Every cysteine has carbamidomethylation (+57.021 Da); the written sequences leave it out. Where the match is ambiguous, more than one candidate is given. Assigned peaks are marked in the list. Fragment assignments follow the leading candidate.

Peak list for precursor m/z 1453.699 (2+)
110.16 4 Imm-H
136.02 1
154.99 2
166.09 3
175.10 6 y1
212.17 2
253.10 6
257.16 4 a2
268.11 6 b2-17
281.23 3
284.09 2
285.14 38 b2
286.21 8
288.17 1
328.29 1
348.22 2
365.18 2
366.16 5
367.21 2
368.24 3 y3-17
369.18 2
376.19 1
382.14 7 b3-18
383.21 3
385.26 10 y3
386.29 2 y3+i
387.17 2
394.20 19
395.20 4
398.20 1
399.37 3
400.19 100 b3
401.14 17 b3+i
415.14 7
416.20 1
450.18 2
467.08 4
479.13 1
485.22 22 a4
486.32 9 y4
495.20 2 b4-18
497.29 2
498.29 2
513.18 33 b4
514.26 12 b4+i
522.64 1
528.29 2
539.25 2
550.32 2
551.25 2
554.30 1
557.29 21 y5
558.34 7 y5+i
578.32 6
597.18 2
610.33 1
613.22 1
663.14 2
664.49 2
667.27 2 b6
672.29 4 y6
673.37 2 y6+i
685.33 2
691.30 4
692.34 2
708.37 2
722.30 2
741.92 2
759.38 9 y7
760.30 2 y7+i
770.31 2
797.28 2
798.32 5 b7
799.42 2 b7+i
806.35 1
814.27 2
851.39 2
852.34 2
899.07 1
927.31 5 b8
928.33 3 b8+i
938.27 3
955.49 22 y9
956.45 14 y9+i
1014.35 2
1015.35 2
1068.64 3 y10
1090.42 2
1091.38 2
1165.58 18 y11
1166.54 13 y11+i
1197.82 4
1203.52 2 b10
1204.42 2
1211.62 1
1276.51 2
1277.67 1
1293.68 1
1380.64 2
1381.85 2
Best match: FHDIPGMEYLCYSQPLPVSDATPLR
Confidence in the match: almost certain, 99%
PTMs: only the fixed ones
Formula: C131H196N32O39S2
Calculated monoisotopic mass: 2905.3779 Da
Share of listed intensity explained: 71%
Cleavages seen: 16 of 24

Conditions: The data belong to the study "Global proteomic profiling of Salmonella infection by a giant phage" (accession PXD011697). The sample material stems from Salmonella phage SPN3US. The sample: material: cells; medium: M9CA medium with glucose. Digestion: trypsin. Measurements were performed with Orbitrap Fusion Lumos as the instrument. Low-resolution MS/MS; allow 0.5 m/z on fragment masses.